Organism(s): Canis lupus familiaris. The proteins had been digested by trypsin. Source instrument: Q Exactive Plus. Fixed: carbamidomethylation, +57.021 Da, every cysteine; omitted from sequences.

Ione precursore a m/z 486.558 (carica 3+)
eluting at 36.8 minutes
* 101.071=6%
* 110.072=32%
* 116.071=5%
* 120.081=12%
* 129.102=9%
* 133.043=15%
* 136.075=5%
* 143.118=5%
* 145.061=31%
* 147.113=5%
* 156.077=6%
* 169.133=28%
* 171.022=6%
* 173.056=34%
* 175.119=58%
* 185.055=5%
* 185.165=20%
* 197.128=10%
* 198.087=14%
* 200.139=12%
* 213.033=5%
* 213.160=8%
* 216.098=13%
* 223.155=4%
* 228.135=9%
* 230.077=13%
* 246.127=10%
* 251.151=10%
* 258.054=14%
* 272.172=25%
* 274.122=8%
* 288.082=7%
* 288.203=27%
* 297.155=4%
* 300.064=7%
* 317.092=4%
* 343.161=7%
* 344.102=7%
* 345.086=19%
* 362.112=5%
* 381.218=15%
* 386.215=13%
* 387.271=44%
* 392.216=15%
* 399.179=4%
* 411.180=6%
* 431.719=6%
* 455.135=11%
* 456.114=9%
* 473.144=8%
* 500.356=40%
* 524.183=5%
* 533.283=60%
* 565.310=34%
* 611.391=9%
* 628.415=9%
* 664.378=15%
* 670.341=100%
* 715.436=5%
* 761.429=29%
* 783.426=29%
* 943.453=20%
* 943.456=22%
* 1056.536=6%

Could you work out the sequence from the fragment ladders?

The precursor ion at m/z 486.558 carries charge 3+, so its neutral mass is 1456.652 Da.

The y series goes from the C-terminus, and its starting value is water plus a proton (19.018):
y1 175.119: +156.101 = R
y2 272.172: +97.053 = P
y3 386.215: +114.043 = N
y4 533.283: +147.068 = F
y5 670.341: +137.058 = H
y6 783.426: +113.085 = L/I
y7 943.456: +160.030 = C(+57.02)
y8 1056.536: +113.080 = L/I
What is left from the last y ion to MH+: 401.12 = a gap of unknown composition

Reading from the N-terminal end, the b series starts at a proton (1.007):
b2 173.056: +172.049 = a mass that would fit D + G
b3 288.082: +115.026 = D

Between the cleavages of b 288.082 and y 1056.536, by the precursor mass: 114.05 = N

From these steps alone: [172.049 Da]DNLCLHFNPR. Mass does not tell L from I, so L stands for either.

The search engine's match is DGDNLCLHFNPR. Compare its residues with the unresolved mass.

172.049 Da is DG, whose residues add up to 172.048.
Peptide mass: 1456.652 Da (calculated).

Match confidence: 99%
Fragment annotation:
y5	670.341
y4	533.283
y1	175.119
b2	173.056
Imm-H	110.072
a2	145.061
y6	783.426
y2	272.172
y7	943.456
Imm-C(cam)	133.043
y6++	392.216
y3	386.215
DN internal	230.077
Imm-F	120.081
NL-CO internal	200.139
LC-CO internal	246.127
LH internal	251.151
NL internal	228.135
LC internal	274.122
b3	288.082
DNL internal	343.161
y8	1056.536
CLH internal	411.180
LH-CO internal	223.155
HFN internal	399.179